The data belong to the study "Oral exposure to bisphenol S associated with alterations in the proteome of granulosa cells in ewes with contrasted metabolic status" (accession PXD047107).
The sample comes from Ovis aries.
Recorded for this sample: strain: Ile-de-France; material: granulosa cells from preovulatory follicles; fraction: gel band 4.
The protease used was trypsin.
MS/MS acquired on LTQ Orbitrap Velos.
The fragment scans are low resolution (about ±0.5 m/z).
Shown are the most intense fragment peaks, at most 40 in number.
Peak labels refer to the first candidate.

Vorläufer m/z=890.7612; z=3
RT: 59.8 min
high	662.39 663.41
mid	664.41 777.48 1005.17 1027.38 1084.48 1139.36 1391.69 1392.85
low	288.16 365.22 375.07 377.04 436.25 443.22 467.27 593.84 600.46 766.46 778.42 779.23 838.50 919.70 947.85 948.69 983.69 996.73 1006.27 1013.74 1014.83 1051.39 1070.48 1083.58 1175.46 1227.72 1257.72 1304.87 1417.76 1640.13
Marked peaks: 436.25: y3; 662.39: y5; 777.48: y6; 983.69: y15^2+; 1027.38: y16^2+; 1083.58: y17^2+; 377.04: b4; 1084.48: b10; 1005.17: b17^2+; 288.16: b3-H2O; 600.46: b6-H2O; 663.41: y5 M+1; 778.42: y6 M+1
Proposed sequence: GTFAQLSELHC(+57.02)DK(+57.02)LHVDPENFR
Probability correct: 30%
Competing matches: GTFAQLSELHC(+57.02)DKLH(+57.02)VDPENFR (30%); GTFAQLSELHC(+57.02)D(+57.02)KLHVDPENFR (5%); GTFAQLSELH(+57.02)C(+57.02)DKLHVDPENFR (5%)
Same sequence; the site is what is uncertain.